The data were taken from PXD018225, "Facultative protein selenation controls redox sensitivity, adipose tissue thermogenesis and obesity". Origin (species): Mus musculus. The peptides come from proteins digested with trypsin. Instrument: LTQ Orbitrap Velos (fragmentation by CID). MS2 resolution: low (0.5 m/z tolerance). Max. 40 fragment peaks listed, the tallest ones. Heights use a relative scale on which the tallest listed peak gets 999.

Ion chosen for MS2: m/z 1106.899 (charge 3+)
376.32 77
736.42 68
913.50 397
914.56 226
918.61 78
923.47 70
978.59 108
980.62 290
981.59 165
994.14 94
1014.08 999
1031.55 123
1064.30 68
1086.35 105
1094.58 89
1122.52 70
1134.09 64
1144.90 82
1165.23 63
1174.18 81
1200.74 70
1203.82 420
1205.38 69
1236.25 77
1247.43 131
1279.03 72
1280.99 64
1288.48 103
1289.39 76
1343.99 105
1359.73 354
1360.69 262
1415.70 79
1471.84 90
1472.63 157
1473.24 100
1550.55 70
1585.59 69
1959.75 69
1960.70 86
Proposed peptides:
#1 (tmt)-QASVGAGIPYSVPAWSC(nem)QMIC(nem)GSGLK(tmt) - 60%
Neutral mass: 3317.675 Da
Assignments:
1203.82  y18 2+
913.50  b8
1359.73  b12
980.62  y14 2+
1360.69  b12 isotope
914.56  b8 isotope
1031.55  y7
1343.99  b22 2+ or y22-H2O 2+
1288.48  y20 2+
1960.70  y14 isotope
1144.90  b19 2+
1415.70  b24 2+
918.61  y6
376.32  y1
1959.75  y14